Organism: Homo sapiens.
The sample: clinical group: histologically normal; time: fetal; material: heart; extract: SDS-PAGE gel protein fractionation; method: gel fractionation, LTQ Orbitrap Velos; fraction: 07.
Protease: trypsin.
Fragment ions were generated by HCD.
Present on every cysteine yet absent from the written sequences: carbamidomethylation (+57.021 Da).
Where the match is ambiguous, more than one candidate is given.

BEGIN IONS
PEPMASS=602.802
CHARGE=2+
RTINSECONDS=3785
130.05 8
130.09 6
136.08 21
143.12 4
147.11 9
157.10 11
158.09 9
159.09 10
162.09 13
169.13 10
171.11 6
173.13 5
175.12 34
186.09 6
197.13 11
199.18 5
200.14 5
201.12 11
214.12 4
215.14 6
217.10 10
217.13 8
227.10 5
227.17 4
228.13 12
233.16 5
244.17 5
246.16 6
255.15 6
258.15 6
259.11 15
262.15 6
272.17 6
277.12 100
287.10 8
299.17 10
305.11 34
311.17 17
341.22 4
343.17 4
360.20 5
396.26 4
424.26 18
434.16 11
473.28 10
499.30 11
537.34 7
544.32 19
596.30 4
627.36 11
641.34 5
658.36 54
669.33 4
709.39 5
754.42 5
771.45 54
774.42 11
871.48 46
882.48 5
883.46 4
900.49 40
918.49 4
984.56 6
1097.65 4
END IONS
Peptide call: [Acetyl]-DFELNALNAR [99%]
Formula: C52H81N15O18
Monoisotopic mass: 1203.5884 Da
Backbone bonds with an ion: 8 of 9
Source protein: Myosin-7 (MYH7, P12883)
Residues: 1084-1093
Taxon: Homo sapiens
Precursor neutral mass: 1203.589 Da
Order not shown by the fragments: D1-F2
Peak annotations:
  277.12 a2
  658.36 y6
  771.45 y7
  900.49 y8
  175.12 y1
  305.11 b2
  544.32 y5
  228.13 LN internal
  434.16 b3
  473.28 y4
  299.17 LNA internal
  158.09 y1-NH3
  287.10 b2-H2O
  130.05 a1
  186.09 NA internal
  246.16 y2
  200.14 LN-CO internal
  641.34 y6-NH3
  754.42 y7-NH3
  360.20 y3
  882.48 y8-H2O
  343.17 y3-NH3
  883.46 y8-NH3